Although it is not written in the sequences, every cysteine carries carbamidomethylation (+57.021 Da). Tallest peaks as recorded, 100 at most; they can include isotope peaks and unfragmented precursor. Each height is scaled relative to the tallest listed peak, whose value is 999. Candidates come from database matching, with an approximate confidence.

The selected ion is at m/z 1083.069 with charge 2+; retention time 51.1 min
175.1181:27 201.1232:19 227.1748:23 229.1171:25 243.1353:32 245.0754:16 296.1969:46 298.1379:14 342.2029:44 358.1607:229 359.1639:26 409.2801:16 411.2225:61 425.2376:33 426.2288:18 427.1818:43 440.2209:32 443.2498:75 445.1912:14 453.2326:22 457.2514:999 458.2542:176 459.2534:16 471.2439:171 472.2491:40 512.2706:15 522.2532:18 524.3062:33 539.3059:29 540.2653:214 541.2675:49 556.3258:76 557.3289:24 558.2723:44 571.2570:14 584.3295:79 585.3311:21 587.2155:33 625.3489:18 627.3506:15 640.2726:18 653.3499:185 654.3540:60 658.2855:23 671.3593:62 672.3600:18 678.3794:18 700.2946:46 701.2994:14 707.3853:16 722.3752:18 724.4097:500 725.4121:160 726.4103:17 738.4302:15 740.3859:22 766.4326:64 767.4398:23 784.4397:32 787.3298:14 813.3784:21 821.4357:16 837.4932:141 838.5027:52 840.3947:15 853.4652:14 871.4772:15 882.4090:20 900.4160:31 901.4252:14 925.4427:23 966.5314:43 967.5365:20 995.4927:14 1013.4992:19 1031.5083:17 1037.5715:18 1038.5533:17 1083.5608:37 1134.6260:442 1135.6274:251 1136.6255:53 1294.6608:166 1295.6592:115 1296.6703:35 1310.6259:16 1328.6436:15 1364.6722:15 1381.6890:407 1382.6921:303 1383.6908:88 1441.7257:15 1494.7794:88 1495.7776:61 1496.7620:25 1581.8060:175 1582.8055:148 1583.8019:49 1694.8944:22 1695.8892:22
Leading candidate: IEDLLSISCPAELPAVPANR
Reliability: firm
Next best: none close
PTMs: only the fixed ones | Chemical formula: C94H157N25O31S | Theoretical neutral mass: 2164.1198 Da | Intensity explained: 85% | Backbone bonds with an ion: 16 of 19 | Measured neutral mass: 2164.123 Da | Order taken from the database: I1-E2, P17-N19
Explained peaks: 175.1181 (y1), 457.2514 (y4), 556.3258 (y5), 627.3506 (y6), 724.4097 (y7), 837.4932 (y8), 966.5314 (y9), 1037.5715 (y10), 1134.6260 (y11), 1294.6608 (y12), 1381.6890 (y13), 1494.7794 (y14), 1581.8060 (y15), 1694.8944 (y16), 243.1353 (b2), 358.1607 (b3), 471.2439 (b4), 584.3295 (b5), 671.3593 (b6), 784.4397 (b7), 871.4772 (b8), 1031.5083 (b9), 1328.6436 (b12), 1441.7257 (b13), 440.2209 (y4-NH3), 707.3853 (y7-NH3), 1364.6722 (y13-NH3), 453.2326 (b4-H2O), 653.3499 (b6-H2O), 766.4326 (b7-H2O), 853.4652 (b8-H2O), 1013.4992 (b9-H2O), 1310.6259 (b12-H2O), 443.2498 (a4), 201.1232 (int LS), 227.1748 (int LL), 229.1171 (int DL), 245.0754 (int ED), 298.1379 (int PAE), 342.2029 (int DLL), 411.2225 (int PAEL), 359.1639 (b3 isotope), 458.2542 (y4 isotope), 459.2534 (y4 2nd isotope), 472.2491 (b4 isotope), 557.3289 (y5 isotope), 585.3311 (b5 isotope), 654.3540 (b6-H2O isotope), 672.3600 (b6 isotope), 725.4121 (y7 isotope), 726.4103 (y7 2nd isotope), 767.4398 (b7-H2O isotope), 838.5027 (y8 isotope), 967.5365 (y9 isotope), 1135.6274 (y11 isotope), 1136.6255 (y11 2nd isotope), 1295.6592 (y12 isotope), 1296.6703 (y12 2nd isotope), 1382.6921 (y13 isotope), 1383.6908 (y13 2nd isotope), 1495.7776 (y14 isotope), 1582.8055 (y15 isotope), 1583.8019 (y15 2nd isotope), 1695.8892 (y16 isotope)

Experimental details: The sample: run type: standard. Fragment ions were generated by HCD. The peptides are synthetic standards.